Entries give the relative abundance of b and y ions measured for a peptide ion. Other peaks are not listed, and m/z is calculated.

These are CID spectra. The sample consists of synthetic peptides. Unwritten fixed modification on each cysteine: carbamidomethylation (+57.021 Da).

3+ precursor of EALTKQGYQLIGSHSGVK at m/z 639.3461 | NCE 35
201.087 2.0 (b2)
264.150 1.0 (y5^2)
303.203 3.0 (y3)
314.171 2.0 (b3)
336.177 5.0 (y7^2)
390.235 6.0 (y4)
392.719 11.0 (y8^2)
415.219 3.0 (b4)
446.232 2.0 (b8^2)
449.261 10.0 (y9^2)
510.261 6.0 (b9^2)
513.291 2.0 (y10^2)
527.294 7.0 (y5)
543.314 3.0 (b5)
566.803 18.0 (b10^2)
614.326 20.0 (y6)
623.333 5.0 (y12^2)
671.372 100.0 (b6)
687.362 6.0 (y13^2)
728.394 2.0 (b7)
751.410 16.0 (y14^2)
763.902 5.0 (b14^2)
784.431 44.0 (y8)
801.934 26.0 (y15^2)
807.418 3.0 (b15^2)
835.928 2.0 (b16^2)
858.476 20.0 (y16^2)
885.463 12.0 (b17^2)
891.457 4.0 (b8)
893.994 1.0 (y17^2)
897.515 19.0 (y9)
1019.516 5.0 (b9)
1025.574 2.0 (y10)
1132.600 7.0 (b10)

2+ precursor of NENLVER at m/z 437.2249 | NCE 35
175.119 8.2 (y1)
244.093 45.9 (b2)
304.162 24.5 (y2)
358.136 11.2 (b3)
380.203 7.1 (y6^2)
403.230 41.8 (y3)
471.220 19.4 (b4)
516.314 19.4 (y4)
570.288 8.2 (b5)
630.357 100.0 (y5)
699.331 4.1 (b6)
759.400 3.1 (y6)

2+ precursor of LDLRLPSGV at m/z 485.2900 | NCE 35
175.108 16.0 (y2)
229.118 39.0 (b2)
262.140 5.0 (y3)
314.692 1.0 (y6^2)
342.202 10.0 (b3)
354.724 17.0 (b6^2)
359.193 92.0 (y4)
371.235 9.0 (y7^2)
398.240 13.0 (b7^2)
426.751 46.0 (b8^2)
428.748 25.0 (y8^2)
472.277 34.0 (y5)
498.303 32.0 (b4)
611.388 99.0 (b5)
628.378 33.0 (y6)
708.440 6.0 (b6)
741.462 100.0 (y7)
795.472 37.0 (b7)
852.494 27.0 (b8)
856.489 25.0 (y8)

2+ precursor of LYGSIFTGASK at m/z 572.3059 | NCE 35
234.145 2.0 (y2)
277.155 19.0 (b2)
334.176 3.0 (b3)
362.203 5.0 (y4)
421.208 4.0 (b4)
463.251 5.0 (y5)
515.764 11.0 (y10^2)
534.292 9.0 (b5)
610.320 32.0 (y6)
681.361 2.0 (b6)
723.404 15.0 (y7)
782.408 1.0 (b7)
810.436 8.0 (y8)
867.457 100.0 (y9)
910.467 2.0 (b9)
1030.520 5.0 (y10)

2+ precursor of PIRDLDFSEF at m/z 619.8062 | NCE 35
211.144 2.0 (b2)
295.129 3.0 (y2)
298.182 1.0 (b5^2)
355.695 1.0 (b6^2)
367.245 17.0 (b3)
382.161 6.0 (y3)
429.229 6.0 (b7^2)
472.745 9.0 (b8^2)
482.272 5.0 (b4)
514.738 14.0 (y8^2)
529.229 21.0 (y4)
537.267 100.0 (b9^2)
595.356 10.0 (b5)
644.256 2.0 (y5)
710.383 23.0 (b6)
757.340 2.0 (y6)
857.452 28.0 (b7)
944.484 22.0 (b8)
1028.468 4.0 (y8)
1073.526 24.0 (b9)

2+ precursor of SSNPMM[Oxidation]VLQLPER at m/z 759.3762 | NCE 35
304.162 1.0 (y2)
386.167 1.0 (b4)
401.214 75.0 (y3)
514.298 56.0 (y4)
517.208 2.0 (b5)
566.796 1.0 (y9^2)
615.323 100.0 (y10^2)
642.357 28.0 (y5)
664.243 8.0 (b6)
672.344 41.0 (y11^2)
715.860 5.0 (y12^2)
755.441 5.0 (y6)
854.509 16.0 (y7)
876.395 13.0 (b8)
1001.545 14.0 (y8)
1004.454 35.0 (b9)
1117.538 61.0 (b10)
1132.585 3.0 (y9)
1214.591 1.0 (b11)
1229.638 24.0 (y10)
1343.633 6.0 (b12)

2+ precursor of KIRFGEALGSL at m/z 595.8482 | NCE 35
219.134 7.0 (y2)
242.186 1.0 (b2)
276.155 6.0 (y3)
366.214 3.0 (b6^2)
389.239 5.0 (y4)
398.287 12.0 (b3)
401.732 6.0 (b7^2)
458.274 62.0 (b8^2)
460.277 5.0 (y5)
486.785 23.0 (b9^2)
530.301 100.0 (b10^2)
531.801 2.0 (y10^2)
545.356 4.0 (b4)
602.377 3.0 (b5)
731.420 26.0 (b6)
793.409 6.0 (y8)
802.457 31.0 (b7)
915.541 43.0 (b8)
949.510 17.0 (y9)
972.562 20.0 (b9)
1059.595 3.0 (b10)
1062.594 17.0 (y10)

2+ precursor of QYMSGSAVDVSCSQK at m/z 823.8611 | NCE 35
275.171 3.0 (y2)
292.129 7.0 (b2)
362.203 7.0 (y3)
423.170 11.0 (b3)
461.719 1.0 (y8^2)
510.202 4.0 (b4)
522.234 21.0 (y4)
567.223 4.0 (b5)
569.264 2.0 (y11^2)
609.266 100.0 (y5)
612.780 11.0 (y12^2)
654.255 6.0 (b6)
678.300 17.0 (y13^2)
708.334 64.0 (y6)
725.292 10.0 (b7)
759.832 14.0 (y14^2)
922.430 65.0 (y8)
939.388 12.0 (b9)
993.467 41.0 (y9)
1038.456 16.0 (b10)
1080.499 22.0 (y10)
1125.488 5.0 (b11)
1137.521 33.0 (y11)
1224.552 45.0 (y12)
1285.519 3.0 (b12)
1355.593 29.0 (y13)
1372.551 2.0 (b13)
1500.609 4.0 (b14)
1518.656 2.0 (y14)

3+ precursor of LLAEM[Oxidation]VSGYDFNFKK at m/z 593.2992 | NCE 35
227.175 5.0 (b2)
553.269 1.0 (y9^2)
676.321 3.0 (y11^2)
740.842 4.0 (y12^2)
776.361 100.0 (y13^2)
832.903 10.0 (y14^2)

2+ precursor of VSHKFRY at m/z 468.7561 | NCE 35
182.081 1.0 (y1)
187.108 1.0 (b2)
307.176 1.0 (y4^2)
324.167 8.0 (b3)
338.182 5.0 (y2)
375.706 100.0 (y5^2)
378.219 15.0 (b6^2)
419.222 41.0 (y6^2)
452.262 8.0 (b4)
485.251 26.0 (y3)
599.330 2.0 (b5)
613.346 27.0 (y4)
750.405 6.0 (y5)
837.437 1.0 (y6)

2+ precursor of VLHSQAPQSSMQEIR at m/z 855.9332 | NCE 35
288.203 8.0 (y2)
350.219 9.0 (b3)
417.246 2.0 (y3)
425.708 1.0 (y7^2)
431.233 2.0 (b8^2)
437.251 5.0 (b4)
474.749 1.0 (b9^2)
538.264 4.0 (y9^2)
545.304 4.0 (y4)
565.309 16.0 (b5)
636.346 47.0 (b6)
637.812 9.0 (y11^2)
676.345 5.0 (y5)
681.328 4.0 (y12^2)
733.399 3.0 (b7)
749.857 68.0 (y13^2)
763.377 8.0 (y6)
806.399 13.0 (y14^2)
850.409 2.0 (y7)
948.490 2.0 (b9)
978.467 4.0 (y8)
1035.522 2.0 (b10)
1075.520 100.0 (y9)
1146.557 41.0 (y10)
1166.562 2.0 (b11)
1274.616 19.0 (y11)
1294.621 2.0 (b12)
1361.648 16.0 (y12)
1423.663 3.0 (b13)
1498.707 2.0 (y13)
1536.748 4.0 (b14)

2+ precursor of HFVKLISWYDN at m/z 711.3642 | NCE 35
248.088 2.0 (y2)
285.135 15.0 (b2)
313.195 1.0 (b5^2)
384.203 6.0 (b3)
411.151 12.0 (y3)
506.292 3.0 (b8^2)
512.298 4.0 (b4)
569.301 2.0 (y9^2)
587.824 13.0 (b9^2)
597.230 14.0 (y4)
625.382 7.0 (b5)
645.338 100.0 (b10^2)
684.262 35.0 (y5)
738.466 35.0 (b6)
797.346 4.0 (y6)
825.498 8.0 (b7)
910.430 3.0 (y7)
1011.577 15.0 (b8)
1038.526 8.0 (y8)
1137.594 20.0 (y9)
1174.641 5.0 (b9)
1284.662 7.0 (y10)
1289.668 2.0 (b10)

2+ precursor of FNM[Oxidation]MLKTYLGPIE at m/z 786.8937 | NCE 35
261.145 3.0 (y2)
262.119 7.0 (b2)
358.197 34.0 (y3)
391.190 2.0 (b6^2)
409.154 2.0 (b3)
415.219 55.0 (y4)
460.758 2.0 (y8^2)
517.300 1.0 (y9^2)
523.246 5.0 (b8^2)
528.303 25.0 (y5)
540.195 11.0 (b4)
579.788 3.0 (b9^2)
582.820 4.0 (y10^2)
608.299 7.0 (b10^2)
653.279 36.0 (b5)
656.338 55.0 (y11^2)
691.366 21.0 (y6)
713.359 100.0 (y12^2)
792.414 2.0 (y7)
882.421 9.0 (b7)
920.509 39.0 (y8)
1033.593 18.0 (y9)
1045.484 31.0 (b8)
1158.569 100.0 (b9)
1164.633 2.0 (y10)
1215.590 48.0 (b10)
1311.669 9.0 (y11)
1312.643 9.0 (b11)
1425.727 1.0 (b12)